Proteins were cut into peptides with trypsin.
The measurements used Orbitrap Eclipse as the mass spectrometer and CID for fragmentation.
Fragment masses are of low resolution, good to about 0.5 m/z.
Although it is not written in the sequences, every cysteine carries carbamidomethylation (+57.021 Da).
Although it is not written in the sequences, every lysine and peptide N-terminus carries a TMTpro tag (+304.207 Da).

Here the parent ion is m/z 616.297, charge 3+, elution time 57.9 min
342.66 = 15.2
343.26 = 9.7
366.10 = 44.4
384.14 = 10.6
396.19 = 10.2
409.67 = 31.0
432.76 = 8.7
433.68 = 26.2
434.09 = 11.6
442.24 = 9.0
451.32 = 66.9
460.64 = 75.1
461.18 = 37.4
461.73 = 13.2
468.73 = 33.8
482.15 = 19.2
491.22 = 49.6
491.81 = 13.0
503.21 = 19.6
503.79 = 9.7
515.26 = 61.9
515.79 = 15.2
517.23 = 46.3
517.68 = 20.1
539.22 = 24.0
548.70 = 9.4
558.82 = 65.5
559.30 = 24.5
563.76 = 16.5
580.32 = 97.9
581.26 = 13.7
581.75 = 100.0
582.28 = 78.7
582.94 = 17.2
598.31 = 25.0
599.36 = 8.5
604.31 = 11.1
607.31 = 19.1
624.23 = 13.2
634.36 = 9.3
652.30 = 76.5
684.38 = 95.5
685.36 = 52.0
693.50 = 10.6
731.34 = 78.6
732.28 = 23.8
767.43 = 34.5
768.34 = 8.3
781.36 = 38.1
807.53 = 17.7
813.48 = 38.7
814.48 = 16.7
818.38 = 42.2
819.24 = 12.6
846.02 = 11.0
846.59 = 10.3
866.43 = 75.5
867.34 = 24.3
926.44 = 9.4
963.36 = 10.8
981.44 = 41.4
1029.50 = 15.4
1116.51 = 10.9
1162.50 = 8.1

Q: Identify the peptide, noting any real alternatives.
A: FEEGVYSPESNER
Estimated confidence: very high

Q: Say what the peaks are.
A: y5+ 634.36, y6+ +P 731.34, y6++ 366.10, y7+ +S 818.38, y7++ 409.67, y8+ +Y 981.44, y8++ 491.22, b4+ 767.43, b5+ +V 866.43, b6+ +Y 1029.50, b6++ 515.26, b7+ +S 1116.51, b7++ 558.82, b8++ +P 607.31, b8-H2O++ 598.31, y6+ M+1 732.28, b4+ M+1 768.34, y7+ M+1 819.24, b5+ M+1 867.34

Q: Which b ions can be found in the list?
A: b4, b5, b6, b7 and b8.

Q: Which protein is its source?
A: Mycothiol-dependent maleylpyruvate isomerase metal-binding domain-containing protein (KY5_3651c, A0A291QAF0), residues 67 to 79.